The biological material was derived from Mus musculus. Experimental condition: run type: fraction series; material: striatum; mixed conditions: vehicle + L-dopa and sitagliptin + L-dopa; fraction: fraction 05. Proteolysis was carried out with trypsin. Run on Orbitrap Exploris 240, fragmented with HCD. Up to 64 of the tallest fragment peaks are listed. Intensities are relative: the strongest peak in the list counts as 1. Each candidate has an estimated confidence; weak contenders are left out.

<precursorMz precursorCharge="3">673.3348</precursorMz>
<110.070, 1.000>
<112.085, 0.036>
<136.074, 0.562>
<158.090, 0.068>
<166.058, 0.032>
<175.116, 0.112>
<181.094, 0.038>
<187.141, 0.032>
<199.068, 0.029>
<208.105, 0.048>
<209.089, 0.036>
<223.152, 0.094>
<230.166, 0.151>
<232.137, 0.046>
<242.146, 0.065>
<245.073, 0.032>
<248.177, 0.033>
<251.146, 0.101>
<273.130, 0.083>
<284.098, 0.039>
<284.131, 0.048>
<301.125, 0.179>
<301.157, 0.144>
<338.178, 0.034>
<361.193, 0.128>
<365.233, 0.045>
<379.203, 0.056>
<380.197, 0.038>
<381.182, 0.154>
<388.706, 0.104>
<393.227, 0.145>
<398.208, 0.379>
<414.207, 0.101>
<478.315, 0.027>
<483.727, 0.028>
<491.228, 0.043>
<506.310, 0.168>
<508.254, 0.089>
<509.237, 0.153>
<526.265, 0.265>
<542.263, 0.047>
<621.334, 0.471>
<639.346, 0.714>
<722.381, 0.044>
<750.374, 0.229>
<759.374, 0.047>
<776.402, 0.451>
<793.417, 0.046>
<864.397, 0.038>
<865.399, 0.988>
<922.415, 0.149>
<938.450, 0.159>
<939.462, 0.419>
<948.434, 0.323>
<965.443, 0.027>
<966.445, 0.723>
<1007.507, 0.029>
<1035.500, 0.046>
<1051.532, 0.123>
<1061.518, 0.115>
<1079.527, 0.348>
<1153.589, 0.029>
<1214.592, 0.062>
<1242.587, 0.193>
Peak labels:
- 175.116: y1
- 232.137: y2
- 301.157: y3
- 398.208: y4
- 526.265: y5
- 639.346: y6
- 776.402: y7
- 388.706: y7++
- 939.462: y8
- 1153.589: y10
- 393.227: b1
- 506.310: b2
- 621.334: b3
- 750.374: b4
- 865.399: b5
- 966.445: b6
- 1079.527: b7
- 1242.587: b8
- 158.090: y1-NH3
- 284.131: y3-NH3
- 380.197: y4-H2O
- 381.182: y4-NH3
- 508.254: y5-H2O
- 509.237: y5-NH3
- 759.374: y7-NH3
- 948.434: b6-H2O
- 1061.518: b7-H2O
- 365.233: a1
- 478.315: a2
- 722.381: a4
- 938.450: a6
- 1051.532: a7
- 1214.592: a8
- 223.152: internal HL-CO
- 242.146: internal LQ
- 245.073: internal DE
- 251.146: internal HL
- 273.130: internal YH-CO
- 301.125: internal YH
- 379.203: internal HLQ
- 414.207: internal IYH
- 542.263: internal YHLQ
- 110.070: imm H
- 112.085: imm R-NH3
- 136.074: imm Y
- 230.166: cleaved tag
Possible identities: {"[+229.1629]-YLDEDTIYHLQPS[-18.0106]GR": 0.90}
Precursor error: -14.0 ppm
Backbone bonds with an ion: 14 of 14
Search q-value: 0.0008
Stretches of unproven order: none